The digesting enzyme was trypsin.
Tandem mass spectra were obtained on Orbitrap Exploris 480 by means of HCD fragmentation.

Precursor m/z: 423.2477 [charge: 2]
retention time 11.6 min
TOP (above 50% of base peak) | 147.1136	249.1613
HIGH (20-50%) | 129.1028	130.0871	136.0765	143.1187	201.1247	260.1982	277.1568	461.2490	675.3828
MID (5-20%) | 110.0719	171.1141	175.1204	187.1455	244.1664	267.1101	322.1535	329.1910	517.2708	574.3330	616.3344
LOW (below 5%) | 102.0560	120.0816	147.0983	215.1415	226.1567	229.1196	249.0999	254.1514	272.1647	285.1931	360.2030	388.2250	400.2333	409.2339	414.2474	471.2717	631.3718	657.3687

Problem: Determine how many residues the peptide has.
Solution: Peptide length = 8 residues.

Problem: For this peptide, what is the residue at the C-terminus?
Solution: It is arginine (R).

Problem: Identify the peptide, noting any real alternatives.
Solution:
#1 GITLTNAR 0.99

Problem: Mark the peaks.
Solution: a2 (143.12), b2 (171.11), y1 (175.12), a3 (244.17), b3-H2O (254.15), b3 (272.16), y6-H2O²⁺ (329.19), y3 (360.20), precursor-H2O²⁺ (414.25), y4 (461.25), y5 (574.33), y6-H2O (657.37), y6 (675.38)

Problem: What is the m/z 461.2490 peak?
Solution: m/z 461.2490 is labelled y4, which refers to the last 4 residues (TNAR), charge 1+.

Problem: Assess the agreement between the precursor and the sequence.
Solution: Using the theoretical m/z of 423.2456, one obtains an error of +4.9 ppm.

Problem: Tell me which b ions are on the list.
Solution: b2 and b3.

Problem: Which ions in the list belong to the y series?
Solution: y1, y3, y4, y5 and y6.